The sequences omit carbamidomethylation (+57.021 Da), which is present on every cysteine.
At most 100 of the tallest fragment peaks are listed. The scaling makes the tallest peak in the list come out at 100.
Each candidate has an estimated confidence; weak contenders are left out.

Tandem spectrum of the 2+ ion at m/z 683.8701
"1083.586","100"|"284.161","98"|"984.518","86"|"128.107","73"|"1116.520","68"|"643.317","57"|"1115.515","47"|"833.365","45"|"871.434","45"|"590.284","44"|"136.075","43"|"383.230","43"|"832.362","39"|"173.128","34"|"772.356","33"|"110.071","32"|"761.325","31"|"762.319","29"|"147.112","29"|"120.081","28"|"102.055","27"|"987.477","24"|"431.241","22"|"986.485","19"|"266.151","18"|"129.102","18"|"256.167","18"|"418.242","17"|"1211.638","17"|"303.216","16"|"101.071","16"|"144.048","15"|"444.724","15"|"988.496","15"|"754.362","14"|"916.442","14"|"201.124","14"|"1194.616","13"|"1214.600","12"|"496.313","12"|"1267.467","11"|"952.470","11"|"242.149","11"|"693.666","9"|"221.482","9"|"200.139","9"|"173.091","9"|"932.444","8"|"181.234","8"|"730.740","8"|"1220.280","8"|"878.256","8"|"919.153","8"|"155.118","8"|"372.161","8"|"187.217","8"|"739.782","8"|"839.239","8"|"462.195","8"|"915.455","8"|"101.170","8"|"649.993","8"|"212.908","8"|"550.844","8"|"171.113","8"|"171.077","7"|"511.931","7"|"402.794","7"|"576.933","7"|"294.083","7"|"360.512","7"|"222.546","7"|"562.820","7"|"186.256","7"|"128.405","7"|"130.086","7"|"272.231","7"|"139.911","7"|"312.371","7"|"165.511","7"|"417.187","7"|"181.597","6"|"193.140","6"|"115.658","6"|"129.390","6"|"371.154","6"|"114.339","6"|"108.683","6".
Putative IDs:
1. [Acetyl]-IQVLVEPDHFK [near certain, 99%]
Molecular formula: C64H99N15O18
Theoretical neutral mass: 1365.7293 Da
Error: -2.6 ppm
Share of listed intensity explained: 47%
From protein: Galectin-3 (LGALS3, P17931)
Protein's organism: Homo sapiens
Observed mass: 1365.726 Da
Labelled peaks: y9 1083.586 | b2 284.161 | y8 984.518 | a1 128.107 | y5 643.317 | y7 871.434 | b3 383.230 | y6 772.356 | Imm-H 110.071 | y1 147.112 | Imm-F 120.081 | Imm-E 102.055 | y3 431.241 | b2-H2O 266.151 | y1-H2O 129.102 | a2 256.167 | y10 1211.638 | Imm-Q 101.071 | y6-H2O 754.362 | y10-NH3 1194.616 | b4 496.313 | y1-NH3 130.086

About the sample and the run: Organism: Homo sapiens. The sample was digested using trypsin. Frag. method: HCD.